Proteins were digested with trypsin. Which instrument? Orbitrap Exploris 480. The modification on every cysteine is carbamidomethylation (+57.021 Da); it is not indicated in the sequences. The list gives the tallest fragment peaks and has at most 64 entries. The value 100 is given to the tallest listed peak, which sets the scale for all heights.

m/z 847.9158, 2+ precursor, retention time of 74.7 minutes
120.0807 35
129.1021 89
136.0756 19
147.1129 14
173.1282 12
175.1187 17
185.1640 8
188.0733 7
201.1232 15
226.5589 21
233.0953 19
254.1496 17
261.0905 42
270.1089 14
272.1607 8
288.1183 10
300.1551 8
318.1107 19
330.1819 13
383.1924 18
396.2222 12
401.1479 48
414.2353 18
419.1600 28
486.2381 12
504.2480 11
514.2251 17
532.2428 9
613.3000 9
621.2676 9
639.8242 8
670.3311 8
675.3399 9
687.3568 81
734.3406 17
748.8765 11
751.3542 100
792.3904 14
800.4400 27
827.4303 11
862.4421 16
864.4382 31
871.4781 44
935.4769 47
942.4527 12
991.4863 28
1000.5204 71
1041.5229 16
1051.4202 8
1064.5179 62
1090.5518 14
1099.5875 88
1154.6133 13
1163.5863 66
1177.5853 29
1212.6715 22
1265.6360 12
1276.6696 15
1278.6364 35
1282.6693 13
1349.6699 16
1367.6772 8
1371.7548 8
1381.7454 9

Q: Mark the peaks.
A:
  751.3542 y6
  1099.5875 y10-CH4SO
  687.3568 y6-CH4SO
  1000.5204 y9-CH4SO
  1163.5863 y10
  1064.5179 y9
  401.1479 b4-H2O
  935.4769 y8
  871.4781 y8-CH4SO
  261.0905 b2
  120.0807 F immonium
  864.4382 y7
  419.1600 b4
  800.4400 y7-CH4SO
  1212.6715 y11-CH4SO
  318.1107 b3
  233.0953 a2
  254.1496 internal GTI-H2O
  175.1187 y1
  1041.5229 b10
  1276.6696 y11
  270.1089 internal EGT-H2O
  396.2222 internal ALPN
  504.2480 a5
  288.1183 internal EGT
  532.2428 b5
  613.3000 b6-H2O
  300.1551 internal VEA
  272.1607 internal GTI

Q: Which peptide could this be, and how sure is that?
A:
* MEGTIVEALPNAM[+15.9949]FR - 0.99
Probable second peptide in the scan: GEKVQLVDFGTFEVK (2+), giving y1 147.1129, b4 414.2353, y7 827.4303, y8 942.4527, y10 1154.6133, y11 1282.6693